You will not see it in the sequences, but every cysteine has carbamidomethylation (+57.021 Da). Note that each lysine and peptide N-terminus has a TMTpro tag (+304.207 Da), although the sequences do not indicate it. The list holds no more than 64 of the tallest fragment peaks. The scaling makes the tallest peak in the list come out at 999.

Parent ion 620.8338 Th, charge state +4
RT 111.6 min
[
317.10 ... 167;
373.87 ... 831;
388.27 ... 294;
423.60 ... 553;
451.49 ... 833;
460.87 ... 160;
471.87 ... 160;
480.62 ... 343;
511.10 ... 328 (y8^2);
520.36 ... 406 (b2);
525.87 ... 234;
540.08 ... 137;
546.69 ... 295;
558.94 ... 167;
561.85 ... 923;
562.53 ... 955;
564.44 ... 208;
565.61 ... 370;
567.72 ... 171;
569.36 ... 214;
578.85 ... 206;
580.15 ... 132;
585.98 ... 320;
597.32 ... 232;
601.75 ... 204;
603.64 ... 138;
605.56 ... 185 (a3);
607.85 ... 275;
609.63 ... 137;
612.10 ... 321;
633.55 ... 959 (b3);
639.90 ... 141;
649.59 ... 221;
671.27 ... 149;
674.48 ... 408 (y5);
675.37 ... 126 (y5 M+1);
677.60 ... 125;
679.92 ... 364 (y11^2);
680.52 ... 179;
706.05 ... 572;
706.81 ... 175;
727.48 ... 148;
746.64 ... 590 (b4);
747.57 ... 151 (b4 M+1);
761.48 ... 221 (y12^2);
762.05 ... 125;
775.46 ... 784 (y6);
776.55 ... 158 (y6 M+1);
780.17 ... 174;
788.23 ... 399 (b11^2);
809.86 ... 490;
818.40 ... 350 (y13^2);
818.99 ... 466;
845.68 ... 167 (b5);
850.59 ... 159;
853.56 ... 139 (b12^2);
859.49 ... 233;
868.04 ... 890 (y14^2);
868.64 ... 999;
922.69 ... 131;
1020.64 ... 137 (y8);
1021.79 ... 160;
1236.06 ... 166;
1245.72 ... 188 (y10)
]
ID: TNLIVNYLPQNMTQEELR
Estimated probability: 0.99
Next best: none close
PTMs: only the fixed ones
Molecular formula: C102[13C]7H179N27[15N]2O34S
Calculated mass: 2479.3065 Da
Precursor mass error: -0.2 ppm
Bonds covered: 11 of 17
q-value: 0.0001
Source protein: ELAV-like protein 1 (Elavl1, P70372)
Organism: Mus musculus
Neutral mass: 2479.306 Da
Order not shown by the fragments: T1-N2, P9-Q10, Q14-R18

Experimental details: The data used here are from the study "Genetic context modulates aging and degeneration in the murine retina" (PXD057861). organism=Mus musculus. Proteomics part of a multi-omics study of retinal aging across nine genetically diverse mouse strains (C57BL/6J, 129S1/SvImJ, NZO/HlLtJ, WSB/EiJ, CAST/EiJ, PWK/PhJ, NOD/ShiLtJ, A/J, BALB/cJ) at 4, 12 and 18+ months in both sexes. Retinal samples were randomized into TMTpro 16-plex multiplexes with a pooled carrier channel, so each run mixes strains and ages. The proteins were cleaved with trypsin. Note that the data were acquired on Orbitrap Eclipse with CID fragmentation. The fragment scans are low resolution (about ±0.5 m/z).